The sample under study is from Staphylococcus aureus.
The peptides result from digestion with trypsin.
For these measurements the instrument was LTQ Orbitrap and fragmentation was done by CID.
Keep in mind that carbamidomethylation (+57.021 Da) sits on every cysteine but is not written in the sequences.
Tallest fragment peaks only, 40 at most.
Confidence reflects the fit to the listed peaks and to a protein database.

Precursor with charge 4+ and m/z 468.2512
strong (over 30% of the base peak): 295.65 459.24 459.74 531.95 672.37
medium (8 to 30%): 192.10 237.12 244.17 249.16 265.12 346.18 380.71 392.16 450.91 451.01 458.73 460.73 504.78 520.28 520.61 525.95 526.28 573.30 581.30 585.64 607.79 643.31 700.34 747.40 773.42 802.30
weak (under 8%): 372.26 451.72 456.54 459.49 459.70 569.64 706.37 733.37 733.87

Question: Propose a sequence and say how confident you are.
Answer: YIKDENVHTNANVKPK
Chance of being right: 0.99

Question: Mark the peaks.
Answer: y2+ at 244.17, y3+ at 372.26, y9++ at 504.78, y12+++ at 450.91, y13++ at 733.37, y14+++ at 531.95, y15+++ at 569.64, b4+ at 520.28, b10++ at 607.79, b11++ at 643.31, b12++ at 700.34, a2+ at 249.16, y13++ isotope at 733.87

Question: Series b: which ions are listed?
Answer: b4, b10, b11 and b12.

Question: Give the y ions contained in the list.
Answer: y2, y3, y9, y12, y13, y14 and y15.

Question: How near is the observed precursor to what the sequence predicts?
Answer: The calculated m/z is 468.2509, so the error is +0.7 ppm.

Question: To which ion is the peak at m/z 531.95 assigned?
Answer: The ion y14+++ gives the peak at m/z 531.95; it corresponds to the last 14 residues (KDENVHTNANVKPK), charge 3+.